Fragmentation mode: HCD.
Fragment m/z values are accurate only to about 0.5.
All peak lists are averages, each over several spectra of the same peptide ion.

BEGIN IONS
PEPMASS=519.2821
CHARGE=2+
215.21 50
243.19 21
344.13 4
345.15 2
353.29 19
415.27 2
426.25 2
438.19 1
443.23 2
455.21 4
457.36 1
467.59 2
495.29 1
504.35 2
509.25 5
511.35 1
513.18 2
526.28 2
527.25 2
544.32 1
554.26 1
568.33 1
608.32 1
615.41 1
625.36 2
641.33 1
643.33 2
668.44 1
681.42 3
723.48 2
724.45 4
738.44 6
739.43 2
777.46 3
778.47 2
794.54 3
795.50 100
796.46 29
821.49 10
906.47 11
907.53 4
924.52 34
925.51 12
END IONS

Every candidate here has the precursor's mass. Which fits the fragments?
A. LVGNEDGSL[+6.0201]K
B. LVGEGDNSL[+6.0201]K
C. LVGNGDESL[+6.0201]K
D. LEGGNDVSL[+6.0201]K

D, namely LEGGNDVSL[+6.0201]K.

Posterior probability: 0.99
Fragment ions: 215.21 = a2+; 243.19 = b2+; 353.29 = y3+; 443.23 = a5+; 681.42 = y6+; 738.44 = y7+; 739.43 = y7+ iso1; 777.46 = y8-H2O+; 795.50 = y8+; 796.46 = y8+ iso1; 906.47 = y9-H2O+; 924.52 = y9+; 925.51 = y9+ iso1